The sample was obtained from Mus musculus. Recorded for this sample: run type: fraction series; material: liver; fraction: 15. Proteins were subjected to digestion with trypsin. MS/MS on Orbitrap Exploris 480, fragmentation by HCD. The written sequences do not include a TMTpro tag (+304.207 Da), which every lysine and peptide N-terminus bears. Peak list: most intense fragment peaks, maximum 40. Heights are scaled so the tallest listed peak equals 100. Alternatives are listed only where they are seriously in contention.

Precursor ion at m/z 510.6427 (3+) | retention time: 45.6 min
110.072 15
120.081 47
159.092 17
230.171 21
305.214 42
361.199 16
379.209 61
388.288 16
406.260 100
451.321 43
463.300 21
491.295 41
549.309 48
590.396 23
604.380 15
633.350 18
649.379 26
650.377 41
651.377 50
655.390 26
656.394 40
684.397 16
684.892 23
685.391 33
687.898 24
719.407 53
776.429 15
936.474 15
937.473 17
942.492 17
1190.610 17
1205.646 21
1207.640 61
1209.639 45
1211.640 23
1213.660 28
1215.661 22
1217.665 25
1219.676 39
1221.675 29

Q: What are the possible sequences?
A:
#1 WLDGFRK, near certain, 98%

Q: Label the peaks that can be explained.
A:
ion	m/z
y1	451.32
y4++	406.26
b1	491.30
b2	604.38
b3	719.41
b4	776.43
y2-NH3	590.40
a1	463.30
internal GFR	361.20
F immonium	120.08
W immonium	159.09
whole tag	305.21

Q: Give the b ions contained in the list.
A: b1, b2, b3 and b4.

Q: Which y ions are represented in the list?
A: y1 and y4.

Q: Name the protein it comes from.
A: Cytochrome b-c1 complex subunit 7 (Uqcrb, Q9D855), residues 13 to 19.